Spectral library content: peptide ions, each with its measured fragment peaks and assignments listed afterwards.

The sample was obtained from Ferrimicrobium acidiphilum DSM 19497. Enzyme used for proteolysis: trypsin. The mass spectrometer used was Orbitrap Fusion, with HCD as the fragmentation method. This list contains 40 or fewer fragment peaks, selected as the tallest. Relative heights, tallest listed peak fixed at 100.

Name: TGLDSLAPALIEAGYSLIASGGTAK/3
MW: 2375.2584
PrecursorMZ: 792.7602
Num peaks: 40
173.408 17
282.183 9 internal LAP
387.189 15 b4
433.241 31 y5
470.261 8
470.765 9
520.275 69 y6
524.311 21 internal PALIE
526.805 20
569.294 14 b6-H2O
587.308 14 b6
591.314 100 y7
595.348 16 internal PALIEA
626.846 13
640.333 36 b7-H2O
655.357 12
658.343 63 b7
704.396 100 y8
817.481 60 y9
826.435 26 b9
828.439 12
859.977 14 y18 2+
860.471 18 y18 2+ isotope
884.456 15
886.495 10 y10-H2O
902.472 8
904.513 88 y10
921.503 10 b10-H2O
939.518 70 b10
1034.585 9 b11-H2O
1052.603 32 b11
1067.579 39 y11
1124.599 90 y12
1181.643 19 b12
1195.637 41 y13
1252.667 10
1309.707 39 b14
1311.726 8
1324.680 30 y14
1541.797 22 b16-H2O
P(correct): 99%